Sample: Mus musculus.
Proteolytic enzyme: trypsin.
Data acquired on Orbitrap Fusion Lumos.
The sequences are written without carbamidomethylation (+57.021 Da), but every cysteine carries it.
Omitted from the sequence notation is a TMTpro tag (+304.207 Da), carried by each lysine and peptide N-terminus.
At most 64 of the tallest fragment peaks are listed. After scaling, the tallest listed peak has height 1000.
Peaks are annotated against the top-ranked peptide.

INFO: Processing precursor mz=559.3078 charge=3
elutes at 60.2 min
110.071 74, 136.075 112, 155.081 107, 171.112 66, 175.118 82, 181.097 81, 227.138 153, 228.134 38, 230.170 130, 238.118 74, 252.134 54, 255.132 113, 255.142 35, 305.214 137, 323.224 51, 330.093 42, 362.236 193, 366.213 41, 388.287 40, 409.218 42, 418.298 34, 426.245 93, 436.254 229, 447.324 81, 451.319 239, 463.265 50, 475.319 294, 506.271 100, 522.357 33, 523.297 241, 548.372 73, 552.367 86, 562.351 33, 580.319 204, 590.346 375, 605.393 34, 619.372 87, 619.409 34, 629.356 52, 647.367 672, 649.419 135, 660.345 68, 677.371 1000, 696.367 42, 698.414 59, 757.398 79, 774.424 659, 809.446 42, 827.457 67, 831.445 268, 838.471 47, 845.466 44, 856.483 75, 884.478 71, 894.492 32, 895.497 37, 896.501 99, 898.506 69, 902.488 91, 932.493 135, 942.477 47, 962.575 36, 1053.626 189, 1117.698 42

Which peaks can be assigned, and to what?
175.118: y1 +R
426.245: y4 +PGP
523.297: y5 +P
580.319: y6 +G
677.371: y7 +P
774.424: y8 +P
831.445: y9 +G
932.493: y10 +T
362.236: b1 +G
475.319: b2 +L
590.346: b3 +N[+0.9840]
647.367: b4 +G
845.466: b6 +PT
902.488: b7 +G
255.142: y2-NH3
409.218: y4-NH3
506.271: y5-NH3
660.345: y7-NH3
757.398: y8-NH3
629.356: b4-H2O
827.457: b6-H2O
884.478: b7-H2O
447.324: a2
562.351: a3
619.372: a4
155.081: GP internal
252.134: GPP internal
305.214: cleaved tag

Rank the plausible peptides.
GLN[+0.9840]GPTGPPGPPGPR [near certain, 99%]